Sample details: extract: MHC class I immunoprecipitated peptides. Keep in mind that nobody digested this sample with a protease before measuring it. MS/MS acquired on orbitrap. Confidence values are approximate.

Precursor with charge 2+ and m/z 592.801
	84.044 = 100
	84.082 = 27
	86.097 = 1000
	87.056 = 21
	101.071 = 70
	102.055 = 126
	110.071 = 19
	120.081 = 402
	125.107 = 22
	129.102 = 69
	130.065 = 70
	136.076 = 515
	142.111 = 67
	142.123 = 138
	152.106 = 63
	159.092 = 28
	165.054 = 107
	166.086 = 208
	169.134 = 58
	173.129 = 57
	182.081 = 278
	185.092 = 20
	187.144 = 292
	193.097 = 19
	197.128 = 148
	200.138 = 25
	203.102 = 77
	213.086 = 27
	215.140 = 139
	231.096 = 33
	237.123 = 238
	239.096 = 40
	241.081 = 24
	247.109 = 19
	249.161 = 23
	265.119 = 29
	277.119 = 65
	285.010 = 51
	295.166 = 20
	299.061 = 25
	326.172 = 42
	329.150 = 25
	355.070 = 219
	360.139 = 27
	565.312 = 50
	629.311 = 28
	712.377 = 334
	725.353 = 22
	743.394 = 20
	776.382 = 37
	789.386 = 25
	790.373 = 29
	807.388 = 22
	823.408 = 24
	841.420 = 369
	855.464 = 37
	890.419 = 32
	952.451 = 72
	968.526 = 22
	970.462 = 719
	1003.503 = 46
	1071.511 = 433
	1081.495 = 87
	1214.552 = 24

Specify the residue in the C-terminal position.
Residue: tyrosine (Y).

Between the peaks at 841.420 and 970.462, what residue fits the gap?
The spacing of 129.042 matches glutamate (E), whose residue mass is 129.043.

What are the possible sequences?
LTEEFRLNY - secure, 99%

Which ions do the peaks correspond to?
* 86.097 = imm. L/I
* 970.462 = y7
* 136.076 = imm. Y
* 1071.511 = y8
* 120.081 = imm. F
* 841.420 = y6
* 712.377 = y5
* 187.144 = a2
* 182.081 = y1
* 197.128 = b2-H2O
* 215.140 = b2
* 102.055 = imm. E
* 84.044 = imm. E-H2O
* 203.102 = int. TE-CO
* 952.451 = y7-H2O
* 277.119 = int. EF
* 565.312 = y4
* 326.172 = b3-H2O
* 231.096 = int. TE
* 213.086 = int. TE-H2O
* 360.139 = int. TEE
* 823.408 = y6-H2O
* 87.056 = imm. N